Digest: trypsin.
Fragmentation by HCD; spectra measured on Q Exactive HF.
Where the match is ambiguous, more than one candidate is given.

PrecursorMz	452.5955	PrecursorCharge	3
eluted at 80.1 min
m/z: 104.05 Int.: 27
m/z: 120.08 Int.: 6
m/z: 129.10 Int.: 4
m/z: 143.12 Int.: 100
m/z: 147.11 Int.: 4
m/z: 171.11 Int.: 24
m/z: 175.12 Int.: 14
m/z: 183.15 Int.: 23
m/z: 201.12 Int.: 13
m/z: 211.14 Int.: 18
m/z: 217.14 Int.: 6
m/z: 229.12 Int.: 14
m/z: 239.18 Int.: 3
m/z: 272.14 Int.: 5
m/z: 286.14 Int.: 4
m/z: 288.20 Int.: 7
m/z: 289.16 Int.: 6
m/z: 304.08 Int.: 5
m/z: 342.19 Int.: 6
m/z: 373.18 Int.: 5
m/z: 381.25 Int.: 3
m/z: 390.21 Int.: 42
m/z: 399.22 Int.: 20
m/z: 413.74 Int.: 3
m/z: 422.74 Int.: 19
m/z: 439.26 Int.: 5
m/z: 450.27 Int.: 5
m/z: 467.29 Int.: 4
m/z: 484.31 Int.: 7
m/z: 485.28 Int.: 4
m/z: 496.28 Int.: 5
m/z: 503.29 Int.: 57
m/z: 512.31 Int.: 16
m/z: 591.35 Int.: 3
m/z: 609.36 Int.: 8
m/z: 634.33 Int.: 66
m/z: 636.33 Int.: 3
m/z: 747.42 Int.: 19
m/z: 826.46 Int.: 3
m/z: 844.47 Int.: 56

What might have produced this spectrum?
GILDIPLMLTNR (0.99)

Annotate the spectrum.
175.12: y1; 289.16: y2; 390.21: y3; 503.29: y4; 634.33: y5; 747.42: y6; 844.47: y7; 422.74: y7^2; 171.11: b2; 399.22: b4; 512.31: b5; 609.36: b6; 272.14: y2-NH3; 373.18: y3-NH3; 485.28: y4-H2O; 826.46: y7-H2O; 413.74: y7-H2O^2; 591.35: b6-H2O; 143.12: a2; 484.31: a5; 183.15: int. IP-CO; 201.12: int. LD-CO; 211.14: int. IP; 229.12: int. LD; 439.26: int. LDIP; 104.05: imm. M

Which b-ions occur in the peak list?
b2, b4, b5 and b6.

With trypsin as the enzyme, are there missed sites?
No site was missed.